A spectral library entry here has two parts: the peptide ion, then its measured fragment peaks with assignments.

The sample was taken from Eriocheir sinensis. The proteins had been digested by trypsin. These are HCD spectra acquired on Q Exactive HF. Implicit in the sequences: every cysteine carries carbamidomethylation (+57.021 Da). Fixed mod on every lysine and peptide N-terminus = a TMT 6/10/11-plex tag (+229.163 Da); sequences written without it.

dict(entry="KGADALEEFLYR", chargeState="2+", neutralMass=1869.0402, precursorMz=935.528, peaks=[(103.943, 22), (103.947, 64), (103.999, 17), (104.003, 53), (104.055, 8), (104.059, 26), (112.087, 8, "imm R-NH3"), (120.081, 10, "imm F"), (136.075, 15, "imm Y"), (155.126, 9), (156.123, 10), (157.108, 7, "y1-H2O"), (157.132, 7), (158.092, 12, "y1-NH3"), (158.136, 12), (173.149, 9), (175.119, 95, "y1"), (176.159, 9), (188.159, 7), (226.118, 8), (230.170, 88, "tag ion"), (296.123, 9), (321.155, 20, "y2-NH3"), (338.181, 13, "y2"), (352.013, 35), (352.125, 7), (415.759, 17), (504.763, 11), (507.820, 9, "b6²⁺"), (559.432, 14, "a1"), (572.342, 24, "b7²⁺"), (584.360, 25), (587.427, 39, "b1"), (598.334, 44, "y4"), (622.865, 8), (636.863, 71, "b8²⁺"), (696.399, 15), (710.397, 59, "b9²⁺"), (727.376, 35, "y5"), (766.938, 26, "b10²⁺"), (796.438, 7), (830.512, 95, "b4"), (848.468, 9, "b11²⁺"), (849.457, 7), (856.964, 14), (901.550, 8, "b5"), (906.010, 10), (926.522, 19, "precursor-H2O²⁺"), (927.016, 40, "precursor-NH3²⁺"), (1014.634, 11, "b6"), (1026.529, 21), (1040.538, 100, "y8"), (1125.596, 8), (1143.675, 25, "b7"), (1155.567, 8, "y9"), (1272.720, 22, "b8"), (1283.625, 31, "y11"), (1419.787, 15, "b9"), (1532.866, 11, "b10"), (1640.880, 13), (1694.901, 7), (1695.911, 19), (1711.915, 17), (1712.919, 69)])
Certainty: 0.99

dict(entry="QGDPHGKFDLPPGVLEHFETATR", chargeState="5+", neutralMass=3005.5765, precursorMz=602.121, peaks=[(102.055, 2, "imm E"), (110.072, 35, "imm H"), (120.081, 4, "imm F"), (155.081, 4, "internal-PG"), (166.061, 6), (175.119, 5, "y1"), (207.124, 4, "internal-PH-CO"), (230.170, 6, "tag ion"), (235.119, 12, "internal-PH"), (254.149, 3, "internal-PGV"), (323.207, 2), (325.202, 2), (330.233, 2, "a1"), (351.202, 3, "internal-PPGV"), (358.229, 2, "b1"), (407.724, 7), (412.715, 6), (415.250, 3, "b2"), (431.214, 11, "y7²⁺"), (447.245, 3), (448.251, 7, "y4"), (456.250, 10), (458.292, 5), (480.926, 2, "b9³⁺"), (485.252, 4, "y13³⁺"), (498.795, 3), (512.792, 10), (529.275, 6), (530.277, 100, "b3"), (561.318, 3), (577.294, 11, "y5"), (593.328, 2, "internal-PPGVLE"), (595.820, 4), (596.071, 5), (596.322, 4), (598.316, 10), (598.567, 7), (615.580, 3), (615.832, 3), (620.083, 9), (620.332, 9), (620.585, 9), (627.329, 2, "b4"), (635.348, 2, "b14³⁺"), (638.355, 5), (677.381, 7, "internal-GKFD"), (678.848, 11, "y12²⁺"), (687.889, 5), (688.391, 6), (720.885, 7, "b9²⁺"), (724.362, 18, "y6"), (727.374, 19, "y13²⁺"), (744.431, 3), (748.406, 4, "y18³⁺"), (760.427, 2), (777.428, 4, "b10²⁺"), (790.468, 3), (808.954, 4), (861.420, 9, "y7"), (911.494, 2, "internal-PHGKFD"), (990.463, 5, "y8"), (1024.576, 3), (1103.549, 5, "y9"), (1356.688, 5, "y12")])
Certainty: 0.99

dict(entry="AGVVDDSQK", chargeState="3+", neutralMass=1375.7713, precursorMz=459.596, peaks=[(101.071, 10, "imm Q"), (102.055, 3), (105.066, 4), (110.072, 9), (141.102, 3), (157.061, 3), (169.097, 5), (173.128, 3), (175.071, 5, "internal-DS-CO"), (175.119, 4), (181.061, 2), (185.056, 9, "internal-DS-H2O"), (186.124, 33), (202.082, 3), (203.066, 7, "internal-DS"), (214.118, 10), (215.103, 9, "internal-VD"), (216.098, 4, "internal-SQ"), (230.170, 29, "tag ion"), (231.061, 10, "internal-DD"), (243.666, 7), (244.157, 9, "y2-NH3²⁺"), (248.180, 4), (254.077, 2), (264.155, 5), (272.087, 2), (273.212, 2, "a1"), (277.678, 2), (278.668, 4), (283.139, 4), (287.673, 3, "y3-NH3²⁺"), (300.082, 4), (301.207, 10, "b1"), (330.128, 4, "internal-VDD"), (358.229, 26, "b2"), (359.250, 2, "y1-NH3"), (375.272, 3), (376.275, 100, "y1"), (414.291, 3), (429.302, 27, "a3"), (456.292, 4), (457.297, 91, "b3"), (473.327, 3), (486.320, 3, "y2-H2O"), (487.307, 28, "y2-NH3"), (504.334, 28, "y2"), (505.315, 15), (528.333, 8), (528.370, 4, "a4"), (530.349, 3), (531.297, 7), (556.365, 32, "b4"), (574.338, 5, "y3-NH3"), (591.366, 12, "y3"), (599.369, 3), (618.400, 6), (634.362, 4), (671.393, 24, "b5"), (705.433, 26), (706.391, 4, "y4"), (706.446, 5), (786.420, 24, "b6"), (821.421, 3, "y5"), (855.439, 2, "b7-H2O")])
Certainty: 0.99

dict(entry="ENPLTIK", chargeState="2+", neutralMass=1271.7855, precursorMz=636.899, peaks=[(101.071, 3), (110.072, 10), (120.081, 3), (133.061, 4), (152.669, 3), (156.123, 3), (160.684, 5), (173.150, 4), (175.119, 4), (176.160, 4), (183.149, 4), (186.153, 4), (188.160, 8), (197.129, 4), (230.170, 100, "tag ion"), (248.181, 12), (273.213, 15), (294.182, 3), (301.207, 29), (331.218, 15, "a1"), (359.212, 36, "b1"), (367.232, 3), (376.239, 3), (376.275, 53, "y1"), (386.297, 4), (414.293, 12), (432.229, 4), (445.261, 15, "a2"), (445.295, 3), (463.307, 4), (473.255, 45, "b2"), (489.360, 19, "y2"), (499.349, 3), (501.326, 4), (570.310, 4, "b3"), (590.410, 19, "y3"), (592.319, 4), (614.890, 10), (623.340, 5), (627.360, 4), (627.892, 10, "precursor-H2O²⁺"), (628.385, 23, "precursor-NH3²⁺"), (655.398, 4, "a4"), (683.391, 17, "b4"), (703.494, 4, "y4"), (766.431, 5, "b5-H2O"), (770.410, 5), (784.439, 17, "b5"), (800.544, 45, "y5"), (808.428, 3), (857.443, 10), (858.443, 10), (897.528, 11, "b6"), (914.593, 20, "y6"), (970.524, 5), (971.527, 9), (1041.569, 4), (1043.634, 9), (1113.598, 16), (1114.579, 16), (1115.668, 30), (1116.592, 7), (1117.696, 23), (1118.679, 24)])
Certainty: 0.99